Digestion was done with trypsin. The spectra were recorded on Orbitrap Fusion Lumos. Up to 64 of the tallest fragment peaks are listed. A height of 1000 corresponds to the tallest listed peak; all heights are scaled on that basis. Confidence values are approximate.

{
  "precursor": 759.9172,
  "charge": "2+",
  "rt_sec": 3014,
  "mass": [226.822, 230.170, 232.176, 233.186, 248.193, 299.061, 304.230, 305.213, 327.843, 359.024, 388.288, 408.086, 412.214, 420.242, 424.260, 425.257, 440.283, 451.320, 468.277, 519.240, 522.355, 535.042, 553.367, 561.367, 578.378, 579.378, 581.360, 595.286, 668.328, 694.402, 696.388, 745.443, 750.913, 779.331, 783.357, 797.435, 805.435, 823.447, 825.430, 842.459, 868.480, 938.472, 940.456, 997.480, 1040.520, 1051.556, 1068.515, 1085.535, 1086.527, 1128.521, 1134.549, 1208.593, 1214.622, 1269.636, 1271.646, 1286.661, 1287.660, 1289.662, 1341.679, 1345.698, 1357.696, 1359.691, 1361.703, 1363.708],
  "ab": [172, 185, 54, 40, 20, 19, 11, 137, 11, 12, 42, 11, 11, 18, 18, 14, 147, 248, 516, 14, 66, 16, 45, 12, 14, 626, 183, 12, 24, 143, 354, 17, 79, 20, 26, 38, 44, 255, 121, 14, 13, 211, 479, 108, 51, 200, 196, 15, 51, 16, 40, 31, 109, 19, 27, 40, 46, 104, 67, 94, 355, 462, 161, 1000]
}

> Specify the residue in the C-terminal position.
K = lysine.

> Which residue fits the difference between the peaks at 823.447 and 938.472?
The residue matching the gap of 115.025 is aspartate (D), residue mass 115.027.

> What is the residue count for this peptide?
Peptide length = 8 residues.

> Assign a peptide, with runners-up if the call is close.
[+304.2071]-YIDEDGAK[+304.2071] - 0.99

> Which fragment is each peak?
451.320,y1
522.355,y2
579.378,y3
694.402,y4
823.447,y5
938.472,y6
1051.556,y7
468.277,b1
581.360,b2
696.388,b3
825.430,b4
940.456,b5
997.480,b6
1068.515,b7
561.367,y3-H2O
805.435,y5-H2O
440.283,a1
553.367,a2
797.435,a4
1040.520,a7
750.913,precursor-H2O++
305.213,whole tag

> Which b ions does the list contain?
b1, b2, b3, b4, b5, b6 and b7.

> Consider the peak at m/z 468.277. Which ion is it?
The ion b1 accounts for m/z 468.277: the first residue (Y), charge 1+.

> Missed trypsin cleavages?
Missed sites: 0.